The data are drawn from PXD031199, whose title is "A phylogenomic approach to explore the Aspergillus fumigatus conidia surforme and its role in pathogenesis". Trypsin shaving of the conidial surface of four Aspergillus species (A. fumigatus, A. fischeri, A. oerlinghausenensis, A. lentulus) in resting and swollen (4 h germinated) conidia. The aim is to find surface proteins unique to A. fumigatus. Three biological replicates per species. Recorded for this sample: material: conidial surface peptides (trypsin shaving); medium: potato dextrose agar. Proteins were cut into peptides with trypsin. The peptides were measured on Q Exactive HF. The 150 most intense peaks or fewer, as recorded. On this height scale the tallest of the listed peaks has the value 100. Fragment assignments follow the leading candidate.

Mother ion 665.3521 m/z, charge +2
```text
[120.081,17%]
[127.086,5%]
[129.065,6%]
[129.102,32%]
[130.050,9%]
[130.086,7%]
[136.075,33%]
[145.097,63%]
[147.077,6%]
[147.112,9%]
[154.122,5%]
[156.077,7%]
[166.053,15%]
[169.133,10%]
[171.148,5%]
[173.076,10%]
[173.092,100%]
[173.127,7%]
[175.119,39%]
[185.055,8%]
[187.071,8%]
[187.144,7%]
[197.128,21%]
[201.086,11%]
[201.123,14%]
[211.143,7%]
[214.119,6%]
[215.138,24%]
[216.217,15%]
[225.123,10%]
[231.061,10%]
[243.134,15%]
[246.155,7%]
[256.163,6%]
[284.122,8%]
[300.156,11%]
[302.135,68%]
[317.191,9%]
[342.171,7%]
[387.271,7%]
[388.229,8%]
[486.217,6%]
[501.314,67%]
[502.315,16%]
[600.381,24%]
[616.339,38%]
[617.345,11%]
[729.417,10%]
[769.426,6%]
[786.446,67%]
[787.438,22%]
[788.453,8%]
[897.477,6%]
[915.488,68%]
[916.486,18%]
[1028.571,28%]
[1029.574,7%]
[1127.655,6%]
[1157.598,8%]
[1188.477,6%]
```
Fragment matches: 145.097 (a2), 173.092 (b2), 175.119 (y1), 187.071 (int. EG), 201.086 (int. AE), 214.119 (int. AAA), 215.138 (int. EI-CO), 225.123 (int. EI-H2O), 243.134 (int. EI), 246.155 (y2), 256.163 (int. IAA), 284.122 (b3-H2O), 300.156 (int. IEG), 302.135 (b3), 317.191 (y3), 388.229 (y4), 501.314 (y5), 502.315 (y5 isotope), 616.339 (y6), 617.345 (y6 isotope), 729.417 (y7), 769.426 (y8-NH3), 786.446 (y8), 897.477 (y9-H2O), 915.488 (y9), 916.486 (y9 isotope), 1028.571 (y10), 1029.574 (y10 isotope)
Proposed peptide: TAEIEGIDIAAAR
Certainty: 50%
Other possibilities: TAEIEGIDLAAAR [50%]